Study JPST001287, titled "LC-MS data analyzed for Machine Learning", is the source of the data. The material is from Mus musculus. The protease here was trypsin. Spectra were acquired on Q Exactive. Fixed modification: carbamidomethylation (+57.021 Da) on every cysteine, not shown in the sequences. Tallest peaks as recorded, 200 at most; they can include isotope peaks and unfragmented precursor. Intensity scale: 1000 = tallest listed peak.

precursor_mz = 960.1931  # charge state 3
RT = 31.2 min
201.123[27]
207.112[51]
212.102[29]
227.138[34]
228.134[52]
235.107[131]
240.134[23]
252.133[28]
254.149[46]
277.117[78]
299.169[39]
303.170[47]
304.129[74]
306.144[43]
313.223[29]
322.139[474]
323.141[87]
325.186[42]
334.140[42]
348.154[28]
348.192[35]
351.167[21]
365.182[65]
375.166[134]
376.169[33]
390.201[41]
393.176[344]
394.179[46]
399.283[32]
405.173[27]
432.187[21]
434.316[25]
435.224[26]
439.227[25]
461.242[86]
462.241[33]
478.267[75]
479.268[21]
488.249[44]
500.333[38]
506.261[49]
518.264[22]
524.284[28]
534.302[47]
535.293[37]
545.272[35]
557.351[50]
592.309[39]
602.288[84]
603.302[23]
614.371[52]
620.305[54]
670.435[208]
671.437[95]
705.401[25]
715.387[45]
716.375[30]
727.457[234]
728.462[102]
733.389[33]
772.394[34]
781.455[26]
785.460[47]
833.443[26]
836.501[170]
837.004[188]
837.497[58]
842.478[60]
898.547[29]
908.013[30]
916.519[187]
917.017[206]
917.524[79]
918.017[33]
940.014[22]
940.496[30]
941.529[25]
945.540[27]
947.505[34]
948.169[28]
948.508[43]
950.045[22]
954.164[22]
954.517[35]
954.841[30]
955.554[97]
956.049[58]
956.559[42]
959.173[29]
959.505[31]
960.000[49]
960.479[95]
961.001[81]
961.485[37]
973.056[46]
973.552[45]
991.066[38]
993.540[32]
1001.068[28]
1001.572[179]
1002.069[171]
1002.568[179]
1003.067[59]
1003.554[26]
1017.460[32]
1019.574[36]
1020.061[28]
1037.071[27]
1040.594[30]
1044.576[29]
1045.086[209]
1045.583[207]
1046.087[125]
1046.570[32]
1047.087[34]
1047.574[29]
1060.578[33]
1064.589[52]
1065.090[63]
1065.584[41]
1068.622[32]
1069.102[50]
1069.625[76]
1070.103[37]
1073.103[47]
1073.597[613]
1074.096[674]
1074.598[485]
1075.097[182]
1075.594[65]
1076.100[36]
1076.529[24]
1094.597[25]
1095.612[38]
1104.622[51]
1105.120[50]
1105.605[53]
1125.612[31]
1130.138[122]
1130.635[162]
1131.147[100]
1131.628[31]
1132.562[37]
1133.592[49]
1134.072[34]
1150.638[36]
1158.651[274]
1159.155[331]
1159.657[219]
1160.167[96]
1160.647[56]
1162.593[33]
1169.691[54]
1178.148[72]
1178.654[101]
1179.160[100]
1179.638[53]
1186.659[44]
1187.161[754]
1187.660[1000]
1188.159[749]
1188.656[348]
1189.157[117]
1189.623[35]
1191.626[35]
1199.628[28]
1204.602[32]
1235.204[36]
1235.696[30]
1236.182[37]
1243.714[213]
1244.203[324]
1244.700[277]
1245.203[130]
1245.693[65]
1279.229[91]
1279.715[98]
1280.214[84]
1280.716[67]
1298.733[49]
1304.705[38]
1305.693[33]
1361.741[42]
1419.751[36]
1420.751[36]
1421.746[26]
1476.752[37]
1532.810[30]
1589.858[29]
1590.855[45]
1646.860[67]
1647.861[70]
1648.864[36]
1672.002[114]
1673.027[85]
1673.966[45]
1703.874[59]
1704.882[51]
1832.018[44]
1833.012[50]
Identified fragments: no ion series assigned
Proposed peptide: no confident match
Precursor neutral mass: 2877.557 Da